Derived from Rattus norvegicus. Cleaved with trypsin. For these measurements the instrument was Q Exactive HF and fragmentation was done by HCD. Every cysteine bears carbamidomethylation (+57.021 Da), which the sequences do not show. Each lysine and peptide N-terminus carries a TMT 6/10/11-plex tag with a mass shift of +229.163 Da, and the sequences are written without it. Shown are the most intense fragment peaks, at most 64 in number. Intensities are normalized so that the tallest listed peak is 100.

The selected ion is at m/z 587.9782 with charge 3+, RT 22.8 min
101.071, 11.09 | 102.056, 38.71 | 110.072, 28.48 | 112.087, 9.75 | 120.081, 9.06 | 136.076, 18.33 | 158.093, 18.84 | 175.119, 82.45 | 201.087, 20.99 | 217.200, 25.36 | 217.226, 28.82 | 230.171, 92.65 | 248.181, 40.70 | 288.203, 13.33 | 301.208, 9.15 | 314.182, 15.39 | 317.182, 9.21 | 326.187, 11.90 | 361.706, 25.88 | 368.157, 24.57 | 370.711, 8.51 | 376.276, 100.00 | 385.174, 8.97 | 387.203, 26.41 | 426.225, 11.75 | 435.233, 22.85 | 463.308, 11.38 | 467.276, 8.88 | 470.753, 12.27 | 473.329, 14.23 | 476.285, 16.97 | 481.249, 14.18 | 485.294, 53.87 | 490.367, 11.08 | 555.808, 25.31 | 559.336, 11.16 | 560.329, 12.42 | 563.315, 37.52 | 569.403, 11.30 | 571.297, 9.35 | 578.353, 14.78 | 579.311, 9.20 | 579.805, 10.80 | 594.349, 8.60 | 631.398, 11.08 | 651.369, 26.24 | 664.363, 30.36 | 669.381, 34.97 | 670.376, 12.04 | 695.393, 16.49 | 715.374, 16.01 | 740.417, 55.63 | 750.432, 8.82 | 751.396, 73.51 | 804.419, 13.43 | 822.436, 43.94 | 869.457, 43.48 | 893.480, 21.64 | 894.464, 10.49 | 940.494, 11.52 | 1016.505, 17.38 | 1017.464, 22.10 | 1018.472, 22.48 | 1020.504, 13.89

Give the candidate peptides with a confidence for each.
PGTPSAEAASTSSTLR - 0.99

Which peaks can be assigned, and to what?
* 102.056 = imm(E)
* 112.087 = imm(R-NH3)
* 158.093 = y1-NH3
* 175.119 = y1
* 230.171 = tag ion
* 288.203 = y2
* 385.174 = internal-PSAE
* 476.285 = y4
* 485.294 = b3
* 563.315 = y5
* 651.369 = b5-H2O
* 664.363 = y6
* 669.381 = b5
* 740.417 = b6
* 751.396 = y7
* 804.419 = y8-H2O
* 822.436 = y8
* 869.457 = b7
* 940.494 = b8

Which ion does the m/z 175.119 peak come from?
At m/z 175.119 the ion is y1, which denotes the last residue (R), charge 1+.

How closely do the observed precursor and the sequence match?
Against the calculated m/z of 587.9775, the error is +1.1 ppm.

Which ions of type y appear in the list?
y1, y2, y4, y5, y6, y7 and y8.

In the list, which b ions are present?
b3, b5, b6, b7 and b8.